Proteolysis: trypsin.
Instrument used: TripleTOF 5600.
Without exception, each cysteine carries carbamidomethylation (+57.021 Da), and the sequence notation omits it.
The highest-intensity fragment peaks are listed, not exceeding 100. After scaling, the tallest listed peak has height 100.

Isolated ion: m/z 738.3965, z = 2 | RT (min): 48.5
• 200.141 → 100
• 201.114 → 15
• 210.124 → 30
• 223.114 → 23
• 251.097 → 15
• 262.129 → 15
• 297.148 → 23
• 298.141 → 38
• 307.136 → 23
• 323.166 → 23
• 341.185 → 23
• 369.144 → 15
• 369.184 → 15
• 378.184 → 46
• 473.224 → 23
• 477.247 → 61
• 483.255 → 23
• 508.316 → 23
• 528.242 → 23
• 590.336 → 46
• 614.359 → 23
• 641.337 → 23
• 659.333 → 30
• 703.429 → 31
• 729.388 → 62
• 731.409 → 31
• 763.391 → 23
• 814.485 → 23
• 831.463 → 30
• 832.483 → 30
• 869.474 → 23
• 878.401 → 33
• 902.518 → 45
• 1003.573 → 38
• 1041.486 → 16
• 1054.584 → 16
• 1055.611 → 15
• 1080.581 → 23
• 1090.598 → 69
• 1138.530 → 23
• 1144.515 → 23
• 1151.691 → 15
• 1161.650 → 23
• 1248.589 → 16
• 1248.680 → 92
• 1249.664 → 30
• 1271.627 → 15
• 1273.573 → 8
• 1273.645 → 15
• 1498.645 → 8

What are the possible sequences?
QVSASTAQLLVACK, very high

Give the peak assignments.
ion	m/z
a2	200.141
b2-H2O	210.124
b3-NH3	298.141
b4-NH3	369.184
y3	378.184
y4	477.247
y5	590.336
y6	703.429
precursor-H2O++	729.388
y7	831.463
y8	902.518
y9	1003.573
y10	1090.598
y11	1161.650
y12	1248.680

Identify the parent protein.
Talin 1 (tln1, A0A8C7W056), residues 2465 to 2478 (other genes whose proteins hold it: 1).

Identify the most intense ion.
That's a2 at m/z 200.141, in other words the first 2 residues (QV), charge 1+, minus CO.

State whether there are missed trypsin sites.
No.